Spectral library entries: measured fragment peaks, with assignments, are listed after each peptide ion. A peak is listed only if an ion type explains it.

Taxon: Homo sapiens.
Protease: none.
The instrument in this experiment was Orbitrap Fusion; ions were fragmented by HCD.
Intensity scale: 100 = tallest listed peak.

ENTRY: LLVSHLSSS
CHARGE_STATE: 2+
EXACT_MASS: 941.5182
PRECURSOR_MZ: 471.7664
86.10 100 imm(L/I) | 106.05 9 y1 | 110.07 21 imm(H) | 193.08 7 y2
199.18 46 a2 | 227.18 27 b2 | 306.16 9 VSH-H2O internal | 324.17 17 VSH internal
338.18 9 SHL internal | 437.25 10 LVSH internal | 550.34 5 b5 | 617.29 12 y6
716.36 51 y7 | 750.45 7 b7 | 829.44 9 y8
$$$$
Estimated probability: 99%

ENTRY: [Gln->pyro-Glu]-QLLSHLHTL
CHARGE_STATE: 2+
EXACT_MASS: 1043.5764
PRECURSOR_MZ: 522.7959
84.04 5 a1 | 86.10 100 imm(L/I) | 110.07 31 imm(H) | 132.10 11 y1
197.13 11 a2 | 199.18 9 LL-CO internal | 223.16 5 HL-CO internal | 225.10 8 SH internal
227.18 5 LL internal | 233.15 11 y2 | 239.11 5 HT internal | 251.15 12 HL internal
338.18 9 LSH internal | 352.20 13 y3-H2O | 354.20 5 y6++ | 370.21 7 y3
406.72 8 b7++ | 457.25 8 b8++ | 465.28 5 y4-H2O | 513.79 28 precursor-H2O++
534.30 6 a5 | 544.29 6 b5-H2O | 562.30 11 b5 | 620.35 5 y5
675.38 7 b6 | 689.37 7 y6-H2O | 707.38 6 y6 | 812.44 10 b7
$$$$
Estimated probability: 99%

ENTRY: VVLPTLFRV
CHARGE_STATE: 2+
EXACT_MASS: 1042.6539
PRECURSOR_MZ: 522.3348
86.10 44 imm(L/I) | 120.08 8 imm(F) | 171.11 5 PT-CO internal | 171.15 35 a2
181.10 3 PT-H2O internal | 199.11 4 PT internal | 199.14 50 b2 | 294.18 3 LPT-H2O internal
312.19 3 LPT internal | 312.23 20 b3 | 366.72 28 y6++ | 421.26 4 y3
423.27 26 y7++ | 534.34 8 y4 | 635.39 15 y5 | 714.43 3 y6-H2O
732.44 100 y6 | 845.52 36 y7 | 944.59 3 y8
$$$$
Estimated probability: 99%

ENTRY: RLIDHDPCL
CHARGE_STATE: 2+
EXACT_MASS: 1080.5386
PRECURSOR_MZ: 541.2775
86.10 26 imm(L/I) | 110.07 50 imm(H) | 132.10 6 y1 | 173.07 21 PC-CO internal
185.09 6 DP-CO internal | 201.07 28 PC internal | 213.09 5 DP internal | 235.11 4 y2
253.09 8 DH internal | 253.17 7 b2-NH3 | 270.19 4 b2 | 316.10 4 DPC internal
318.19 11 b5++ | 332.16 47 y3 | 355.28 6 a3 | 366.69 4 b6-H2O++
375.70 46 b6++ | 383.28 7 b3 | 424.22 12 b7++ | 475.73 19 b8++
481.28 16 b4-NH3 | 498.30 78 b4 | 532.27 7 precursor-H2O++ | 635.36 19 b5
732.38 4 b6-H2O | 733.36 8 b6-NH3 | 750.39 100 b6
$$$$
Estimated probability: 99%